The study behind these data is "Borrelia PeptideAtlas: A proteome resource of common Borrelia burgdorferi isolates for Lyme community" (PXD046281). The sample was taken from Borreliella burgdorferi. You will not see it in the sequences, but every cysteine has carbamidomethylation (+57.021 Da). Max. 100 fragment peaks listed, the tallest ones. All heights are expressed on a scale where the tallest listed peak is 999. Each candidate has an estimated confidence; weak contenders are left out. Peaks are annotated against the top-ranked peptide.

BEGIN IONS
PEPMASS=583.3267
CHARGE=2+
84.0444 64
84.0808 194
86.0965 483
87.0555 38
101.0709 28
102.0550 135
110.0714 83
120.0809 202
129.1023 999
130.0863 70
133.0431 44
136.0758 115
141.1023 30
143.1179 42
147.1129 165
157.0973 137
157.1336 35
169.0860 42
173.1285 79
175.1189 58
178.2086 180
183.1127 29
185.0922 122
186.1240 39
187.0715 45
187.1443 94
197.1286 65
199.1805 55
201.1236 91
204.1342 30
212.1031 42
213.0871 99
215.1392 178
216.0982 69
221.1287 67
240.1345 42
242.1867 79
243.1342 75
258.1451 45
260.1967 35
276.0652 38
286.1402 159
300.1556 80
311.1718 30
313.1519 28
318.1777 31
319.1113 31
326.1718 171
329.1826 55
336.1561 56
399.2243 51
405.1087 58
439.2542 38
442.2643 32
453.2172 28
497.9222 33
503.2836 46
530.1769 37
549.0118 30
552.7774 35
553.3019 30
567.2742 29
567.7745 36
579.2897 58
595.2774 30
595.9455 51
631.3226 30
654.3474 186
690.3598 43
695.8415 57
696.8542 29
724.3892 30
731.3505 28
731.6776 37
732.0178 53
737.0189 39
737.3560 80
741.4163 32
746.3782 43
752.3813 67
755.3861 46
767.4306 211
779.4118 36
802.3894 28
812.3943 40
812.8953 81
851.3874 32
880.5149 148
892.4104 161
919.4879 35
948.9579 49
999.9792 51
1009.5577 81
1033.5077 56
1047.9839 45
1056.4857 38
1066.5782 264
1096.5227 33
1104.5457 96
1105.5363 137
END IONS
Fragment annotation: immonium E-H2O (84.0444) | immonium K-NH3 (84.0808) | immonium L/I (86.0965) | immonium E (102.0550) | y1-H2O (129.1023) | y1-NH3 (130.0863) | immonium Y (136.0758) | y1 (147.1129) | a2 (258.1451) | b2 (286.1402) | b3 (399.2243) | y5 (654.3474) | y6 (767.4306) | y7 (880.5149)
What it could be:
1) [+42.0106]-DKLIEYSKK, 99%
Calculated monoisotopic mass: 1164.6390 Da
Explained intensity: 37%
Bond coverage: 4 of 8
Observed mass: 1164.639 Da